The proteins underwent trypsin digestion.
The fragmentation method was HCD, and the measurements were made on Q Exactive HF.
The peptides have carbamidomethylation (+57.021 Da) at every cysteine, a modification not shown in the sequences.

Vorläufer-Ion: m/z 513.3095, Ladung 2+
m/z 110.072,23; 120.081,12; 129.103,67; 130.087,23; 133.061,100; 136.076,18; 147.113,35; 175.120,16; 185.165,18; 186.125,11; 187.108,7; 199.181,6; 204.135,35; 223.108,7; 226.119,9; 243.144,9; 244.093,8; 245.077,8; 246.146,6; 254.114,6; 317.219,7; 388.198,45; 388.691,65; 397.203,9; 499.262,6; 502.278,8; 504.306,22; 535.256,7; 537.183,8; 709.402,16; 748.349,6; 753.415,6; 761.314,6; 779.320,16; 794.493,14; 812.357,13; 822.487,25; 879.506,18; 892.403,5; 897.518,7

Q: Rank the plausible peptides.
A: ENVRPLLGK (0.99)

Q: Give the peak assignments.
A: 147.113 -> y1 +K; 204.135 -> y2 +G; 317.219 -> y3 +L; 244.093 -> b2 +EN; 499.262 -> b4 +VR; 709.402 -> b6 +PL; 822.487 -> b7 +L; 879.506 -> b8 +G; 129.103 -> y1-H2O; 130.087 -> y1-NH3; 186.125 -> y2-H2O; 187.108 -> y2-NH3; 794.493 -> a7; 504.306 -> prec-H2O^2+

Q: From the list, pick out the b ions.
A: b2, b4, b6, b7 and b8.

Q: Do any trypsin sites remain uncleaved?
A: Count: 0.

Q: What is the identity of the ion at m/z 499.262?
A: The ion b4 gives the peak at m/z 499.262; it corresponds to the first 4 residues (ENVR), charge 1+.

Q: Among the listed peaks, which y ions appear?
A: y1, y2 and y3.